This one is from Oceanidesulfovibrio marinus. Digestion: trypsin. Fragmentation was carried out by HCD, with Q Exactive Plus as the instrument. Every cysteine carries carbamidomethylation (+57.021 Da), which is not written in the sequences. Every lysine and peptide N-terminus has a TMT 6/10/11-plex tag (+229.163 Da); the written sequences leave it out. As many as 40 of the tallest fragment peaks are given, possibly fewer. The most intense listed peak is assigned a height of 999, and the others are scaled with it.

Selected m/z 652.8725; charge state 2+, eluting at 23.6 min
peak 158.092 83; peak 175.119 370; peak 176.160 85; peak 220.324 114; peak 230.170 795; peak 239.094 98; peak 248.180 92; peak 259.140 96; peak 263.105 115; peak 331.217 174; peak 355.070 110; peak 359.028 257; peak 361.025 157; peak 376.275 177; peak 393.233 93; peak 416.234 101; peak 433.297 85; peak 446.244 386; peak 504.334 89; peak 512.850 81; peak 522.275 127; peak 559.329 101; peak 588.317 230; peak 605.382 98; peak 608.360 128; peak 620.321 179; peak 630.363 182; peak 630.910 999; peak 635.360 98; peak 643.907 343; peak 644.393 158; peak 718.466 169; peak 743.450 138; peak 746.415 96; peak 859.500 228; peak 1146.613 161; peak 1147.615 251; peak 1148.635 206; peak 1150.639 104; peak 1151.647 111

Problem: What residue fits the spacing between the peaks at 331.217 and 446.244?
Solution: Peak-to-peak difference 115.027; matches aspartate (D), residue mass 115.027.

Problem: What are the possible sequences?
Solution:
#1 TDIAITNATR [confident]

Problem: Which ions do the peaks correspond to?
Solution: 175.119 [y1], 746.415 [y7], 859.500 [y8], 331.217 [b1], 446.244 [b2], 559.329 [b3], 630.363 [b4], 743.450 [b5], 158.092 [y1-NH3], 259.140 [y2-NH3], 230.170 [whole tag]
Further peaks fit a co-eluting peptide: TAADLTAGK (2+), giving 376.275 [y1], 433.297 [y2], 504.334 [y3], 588.317 [b4], 605.382 [y4], 718.466 [y5]